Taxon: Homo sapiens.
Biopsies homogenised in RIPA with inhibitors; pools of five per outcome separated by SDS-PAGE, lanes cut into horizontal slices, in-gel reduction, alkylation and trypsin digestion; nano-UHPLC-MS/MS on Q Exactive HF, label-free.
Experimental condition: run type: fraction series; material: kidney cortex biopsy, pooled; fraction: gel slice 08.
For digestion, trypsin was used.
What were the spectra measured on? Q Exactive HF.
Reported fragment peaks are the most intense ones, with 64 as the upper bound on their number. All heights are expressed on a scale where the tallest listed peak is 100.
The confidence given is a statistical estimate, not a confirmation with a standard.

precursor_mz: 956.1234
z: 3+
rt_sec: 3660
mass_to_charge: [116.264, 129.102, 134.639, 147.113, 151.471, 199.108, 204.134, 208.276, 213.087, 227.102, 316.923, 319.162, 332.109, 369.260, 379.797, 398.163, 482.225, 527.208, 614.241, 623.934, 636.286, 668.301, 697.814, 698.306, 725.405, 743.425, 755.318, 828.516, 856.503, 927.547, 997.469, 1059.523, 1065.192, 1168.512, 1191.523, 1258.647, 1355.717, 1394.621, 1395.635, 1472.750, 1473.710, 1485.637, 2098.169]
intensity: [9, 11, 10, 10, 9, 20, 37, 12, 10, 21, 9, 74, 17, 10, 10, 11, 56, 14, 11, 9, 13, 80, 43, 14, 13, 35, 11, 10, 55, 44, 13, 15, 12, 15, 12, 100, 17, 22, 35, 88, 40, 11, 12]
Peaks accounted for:
147.113	y1
204.134	y2
319.162	y3
482.225	y4
668.301	y5
997.469	y8
1168.512	y10
1394.621	y12
697.814	y12++
755.318	y13++
369.260	b3
743.425	b6
856.503	b7
927.547	b8
1258.647	b11
1472.750	b13
129.102	y1-H2O
725.405	b6-H2O
828.516	a7
199.108	int(PE-CO)
213.087	int(DP)
227.102	int(PE)
332.109	int(TDD)
527.208	int(PEGNE)
614.241	int(PEGNES)
1395.635	y12 isotope
Top candidate: RLVC(+57.02)LTLATDDVDPEGNESIWYN(+0.98)GK
How sure: secure
Mods: carbamidomethylation on C4 and deamidation on N23; Error: -0.3 ppm; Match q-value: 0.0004; Protein match: Dimethylglycine dehydrogenase, mitochondrial (DMGDH, Q9UI17); Location: 771-795; Neutral mass: 2865.348 Da; Residues whose order the peaks leave open: R1-V3, C4-T6, T9-D11, P14-E15, G16-N17, E18-I20